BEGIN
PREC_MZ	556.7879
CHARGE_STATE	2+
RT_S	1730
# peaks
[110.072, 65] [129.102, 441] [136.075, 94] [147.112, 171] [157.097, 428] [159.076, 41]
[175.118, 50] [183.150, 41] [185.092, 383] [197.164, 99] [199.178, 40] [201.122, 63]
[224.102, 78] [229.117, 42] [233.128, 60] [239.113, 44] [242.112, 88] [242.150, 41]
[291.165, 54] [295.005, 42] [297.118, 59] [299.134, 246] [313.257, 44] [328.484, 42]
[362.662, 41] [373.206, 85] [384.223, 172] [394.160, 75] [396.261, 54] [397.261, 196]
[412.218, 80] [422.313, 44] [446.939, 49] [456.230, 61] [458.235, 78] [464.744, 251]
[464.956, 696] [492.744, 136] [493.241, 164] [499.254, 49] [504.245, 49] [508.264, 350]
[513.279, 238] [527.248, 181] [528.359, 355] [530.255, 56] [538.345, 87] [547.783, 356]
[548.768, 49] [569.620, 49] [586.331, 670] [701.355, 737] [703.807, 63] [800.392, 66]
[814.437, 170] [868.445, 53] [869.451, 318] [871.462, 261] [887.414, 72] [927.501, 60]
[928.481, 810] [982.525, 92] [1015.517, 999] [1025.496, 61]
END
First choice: PSGGLN[Deamidated]GRPEK (confident)
PTMs: deamidation on N6
Formula: C46H77N15O17
Intensity explained: 64%
Protein: Geranylgeranyl transferase type-2 subunit beta (RABGGTB, P53611)
Peak assignments:
ion	m/z
y1-H2O	129.102
y1	147.112
a2	157.097
b2	185.092
internal LN[Deamidated]-CO	201.122
b3-H2O	224.102
internal LN[Deamidated]	229.117
b3	242.112
b4	299.134
y3	373.206
a5	384.223
b5	412.218
y9-NH3^2+	456.230
y9^2+	464.744
y10-H2O^2+	499.254
y10^2+	508.264
b6	527.248
precursor-H2O^2+	547.783
y5	586.331
y6	701.355
y7	814.437
y8	871.462
y9	928.481
y10	1015.517

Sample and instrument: The origin of the sample is Homo sapiens. Precursors were fragmented using HCD.